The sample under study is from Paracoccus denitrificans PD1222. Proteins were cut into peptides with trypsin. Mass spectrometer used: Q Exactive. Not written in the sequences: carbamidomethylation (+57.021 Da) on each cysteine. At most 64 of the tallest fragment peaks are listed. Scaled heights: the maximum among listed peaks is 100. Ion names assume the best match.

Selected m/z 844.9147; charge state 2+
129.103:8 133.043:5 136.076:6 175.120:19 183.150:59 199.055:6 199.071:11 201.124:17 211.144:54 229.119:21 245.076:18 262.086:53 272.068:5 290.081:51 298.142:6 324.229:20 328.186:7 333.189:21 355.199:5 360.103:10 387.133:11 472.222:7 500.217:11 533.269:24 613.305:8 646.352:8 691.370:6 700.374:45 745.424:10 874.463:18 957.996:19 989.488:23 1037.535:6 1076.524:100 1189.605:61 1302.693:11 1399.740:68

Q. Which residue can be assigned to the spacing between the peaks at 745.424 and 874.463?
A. Taking the difference yields 129.039, in agreement with glutamate (E), residue mass 129.043.

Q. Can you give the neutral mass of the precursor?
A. Using (m/z − 1.00728) × 2, the mass is 1687.815 Da.

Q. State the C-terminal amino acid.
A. The residue is arginine (R).

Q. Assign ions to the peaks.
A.
* 175.120 = y1
* 333.189 = y3
* 533.269 = y5
* 646.352 = y6
* 745.424 = y7
* 874.463 = y8
* 989.488 = y9
* 1076.524 = y10
* 1189.605 = y11
* 1302.693 = y12
* 1399.740 = y13
* 700.374 = y13^2+
* 290.081 = b2
* 387.133 = b3
* 500.217 = b4
* 613.305 = b5
* 691.370 = y13-H2O^2+
* 272.068 = b2-H2O
* 133.043 = a1
* 262.086 = a2
* 472.222 = a4
* 183.150 = int PL-CO
* 201.124 = int LS
* 211.144 = int PL
* 229.119 = int EV
* 245.076 = int DE
* 324.229 = int PLL

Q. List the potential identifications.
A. CEPLLSDEVIAEGTR
P(correct): 99%
Competing matches: none